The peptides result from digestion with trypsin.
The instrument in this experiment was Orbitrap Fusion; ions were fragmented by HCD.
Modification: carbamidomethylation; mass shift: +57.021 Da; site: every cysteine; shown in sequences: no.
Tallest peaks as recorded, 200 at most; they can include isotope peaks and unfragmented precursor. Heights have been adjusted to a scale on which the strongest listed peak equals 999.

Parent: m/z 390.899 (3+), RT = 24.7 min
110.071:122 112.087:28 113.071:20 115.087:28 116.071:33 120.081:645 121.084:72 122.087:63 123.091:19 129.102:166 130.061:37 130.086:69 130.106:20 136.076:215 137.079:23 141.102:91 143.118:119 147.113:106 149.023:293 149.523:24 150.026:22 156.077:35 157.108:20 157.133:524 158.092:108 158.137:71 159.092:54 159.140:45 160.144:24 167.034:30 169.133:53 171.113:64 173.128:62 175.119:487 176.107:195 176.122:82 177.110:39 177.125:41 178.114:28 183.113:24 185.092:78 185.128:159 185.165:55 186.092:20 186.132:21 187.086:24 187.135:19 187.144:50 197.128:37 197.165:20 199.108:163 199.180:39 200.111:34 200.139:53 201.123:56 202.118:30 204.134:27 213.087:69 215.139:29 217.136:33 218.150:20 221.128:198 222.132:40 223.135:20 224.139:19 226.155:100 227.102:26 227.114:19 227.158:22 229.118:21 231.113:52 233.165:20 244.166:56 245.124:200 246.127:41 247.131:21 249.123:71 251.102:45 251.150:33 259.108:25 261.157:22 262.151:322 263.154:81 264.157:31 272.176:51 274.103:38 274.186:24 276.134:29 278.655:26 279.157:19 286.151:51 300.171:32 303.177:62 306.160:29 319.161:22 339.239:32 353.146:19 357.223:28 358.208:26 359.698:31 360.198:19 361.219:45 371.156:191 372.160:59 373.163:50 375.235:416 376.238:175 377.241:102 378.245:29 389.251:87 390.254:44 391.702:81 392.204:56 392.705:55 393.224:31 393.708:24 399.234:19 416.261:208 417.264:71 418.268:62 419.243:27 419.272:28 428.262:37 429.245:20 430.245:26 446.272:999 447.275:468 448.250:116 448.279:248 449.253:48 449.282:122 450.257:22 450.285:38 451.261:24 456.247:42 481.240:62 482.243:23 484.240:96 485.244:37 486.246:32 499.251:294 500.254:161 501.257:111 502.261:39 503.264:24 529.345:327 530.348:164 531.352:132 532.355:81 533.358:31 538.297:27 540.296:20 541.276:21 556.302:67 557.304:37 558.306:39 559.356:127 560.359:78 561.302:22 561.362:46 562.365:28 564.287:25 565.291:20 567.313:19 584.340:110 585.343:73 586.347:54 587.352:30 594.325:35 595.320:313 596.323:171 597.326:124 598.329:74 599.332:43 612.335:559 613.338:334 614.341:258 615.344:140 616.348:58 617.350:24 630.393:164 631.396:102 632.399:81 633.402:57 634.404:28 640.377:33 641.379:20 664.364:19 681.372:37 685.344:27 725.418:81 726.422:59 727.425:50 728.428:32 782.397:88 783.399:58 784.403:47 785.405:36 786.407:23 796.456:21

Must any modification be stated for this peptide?
None to report.

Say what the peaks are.
y1 = 175.12; y2 = 262.15; y3 = 375.24; y4 = 446.27; y5 = 559.36; b2 = 226.16; b5 = 499.25; b6 = 612.34; b7 = 725.42; b8 = 796.46; y1-H2O = 157.11; y1-NH3 = 158.09; y2-NH3 = 245.12; y3-H2O = 357.22; y3-NH3 = 358.21; y4-H2O = 428.26; y4-NH3 = 429.25; b5-H2O = 481.24; b6-H2O = 594.33; a6 = 584.34; internal TGD = 274.10; internal PTGD = 371.16; internal PTGDI = 484.24; internal PTGDIL = 597.33; immonium R-NH3 = 112.09; y1 M+1 = 176.12; b2 M+1 = 227.16; y2-NH3 M+1 = 246.13; y2 M+1 = 263.15; y2 M+2 = 264.16; internal PTGD M+1 = 372.16; y3 M+1 = 376.24; y4 M+1 = 447.28; y4 M+2 = 448.28; y4 M+3 = 449.28; b5-H2O M+1 = 482.24; internal PTGDI M+1 = 485.24; b5 M+1 = 500.25; b5 M+2 = 501.26; b5 M+3 = 502.26; y5 M+1 = 560.36; y5 M+2 = 561.36; y5 M+3 = 562.37; a6 M+1 = 585.34; a6 M+2 = 586.35; a6 M+3 = 587.35; internal PTGDIL M+1 = 598.33; internal PTGDIL M+2 = 599.33; b6 M+1 = 613.34; b6 M+2 = 614.34; b6 M+3 = 615.34; b7 M+1 = 726.42; b7 M+2 = 727.43; b7 M+3 = 728.43

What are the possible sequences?
KPTGDILAISR
Estimated probability: 0.99

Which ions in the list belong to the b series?
b2, b5, b6, b7 and b8.

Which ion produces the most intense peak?
m/z 446.272 = y4; the last 4 residues (AISR), charge 1+.

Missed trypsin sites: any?
Count: 0.

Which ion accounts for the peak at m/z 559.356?
m/z 559.356 represents y5, namely the last 5 residues (LAISR), charge 1+.